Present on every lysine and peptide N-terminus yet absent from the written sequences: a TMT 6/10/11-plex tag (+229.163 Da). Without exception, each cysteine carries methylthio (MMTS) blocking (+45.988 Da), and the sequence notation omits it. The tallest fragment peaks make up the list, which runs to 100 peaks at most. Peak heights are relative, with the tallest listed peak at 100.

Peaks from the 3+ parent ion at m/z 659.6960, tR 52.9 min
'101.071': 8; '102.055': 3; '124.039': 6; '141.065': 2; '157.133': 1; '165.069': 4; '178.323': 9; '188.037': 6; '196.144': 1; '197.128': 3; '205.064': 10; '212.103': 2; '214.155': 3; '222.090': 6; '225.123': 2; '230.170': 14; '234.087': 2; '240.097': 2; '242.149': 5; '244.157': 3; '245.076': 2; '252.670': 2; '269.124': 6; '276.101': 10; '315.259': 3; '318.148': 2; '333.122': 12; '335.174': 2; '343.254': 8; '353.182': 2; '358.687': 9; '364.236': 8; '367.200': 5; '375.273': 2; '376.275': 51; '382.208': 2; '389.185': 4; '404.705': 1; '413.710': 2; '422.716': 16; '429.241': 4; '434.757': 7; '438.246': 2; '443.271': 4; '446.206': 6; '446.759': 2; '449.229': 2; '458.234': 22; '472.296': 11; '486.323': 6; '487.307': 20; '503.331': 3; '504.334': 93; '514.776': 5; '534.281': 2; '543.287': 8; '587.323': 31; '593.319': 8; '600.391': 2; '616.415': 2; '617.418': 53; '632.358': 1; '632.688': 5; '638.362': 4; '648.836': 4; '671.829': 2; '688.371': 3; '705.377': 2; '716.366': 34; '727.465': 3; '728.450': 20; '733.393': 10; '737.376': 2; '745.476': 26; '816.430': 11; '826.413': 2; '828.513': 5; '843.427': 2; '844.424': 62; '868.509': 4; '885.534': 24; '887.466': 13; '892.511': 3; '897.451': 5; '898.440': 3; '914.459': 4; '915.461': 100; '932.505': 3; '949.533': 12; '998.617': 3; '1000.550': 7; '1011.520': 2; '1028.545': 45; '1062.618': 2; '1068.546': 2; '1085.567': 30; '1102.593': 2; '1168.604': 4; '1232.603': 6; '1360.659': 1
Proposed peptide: IEDEQALGM(+15.99)QLQK, confident, 99%
Molecular formula: C79[13C]8H147N19[15N]2O28S | Theoretical neutral mass: 1976.0654 Da | Mass error: +0.4 ppm | Matched intensity: 80% | Backbone bonds with an ion: 12 of 12 | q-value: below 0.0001 | Precursor neutral mass: 1976.066 Da
Peak assignments: b6+ at 915.461, y2+ at 504.334, b5+ at 844.424, y3+ at 617.418, y1+ at 376.275, b7+ at 1028.545, b4+ at 716.366, b3+ at 587.323, b8+ at 1085.567, y4+ at 745.476, y6-CH4SO+ at 885.534, y4-NH3+ at 728.450, y2-NH3+ at 487.307, whole tag at 230.170, a6+ at 887.466, GM(+15.99)Q internal at 333.122, y6+ at 949.533, a5+ at 816.430, b2+ at 472.296, GM(+15.99) internal at 205.064, M(+15.99)Q internal at 276.101, b1+ at 343.254, immonium Q at 101.071, a7+ at 1000.550, LGM(+15.99)Q internal at 446.206, b9+ at 1232.603, y2-H2O+ at 486.323, y5-CH4SO+ at 828.513, QL internal at 242.149, b6-H2O+ at 897.451, precursor-CH4SO+++ at 638.362, M(+15.99)QL internal at 389.185, b9-CH4SO+ at 1168.604, a4+ at 688.371, y7-CH4SO+ at 998.617, b6-NH3+ at 898.440, y4-H2O+ at 727.465, y6-NH3+ at 932.505, y5+ at 892.511, y2-NH3++ at 244.157, immonium E at 102.055, QL-CO internal at 214.155, a1+ at 315.259, b7-NH3+ at 1011.520, LGM(+15.99) internal at 318.148, y3-NH3+ at 600.391, b5-H2O+ at 826.413, b8-NH3+ at 1068.546, ED internal at 245.076, y2++ at 252.670, y7+ at 1062.618, y5-NH3++ at 438.246, y5++ at 446.759, b10+ at 1360.659

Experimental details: The origin of the sample is Mus musculus. Sample conditions: strain: C57BL/6J; material: quadriceps muscle; extract: TiO2 phosphopeptide enrichment (acetyl-lysine flow-through); sex: female; mixed groups: young, aged, aged + Corylin, pooled reference. Proteolytic enzyme: trypsin. Run on Orbitrap Fusion Lumos.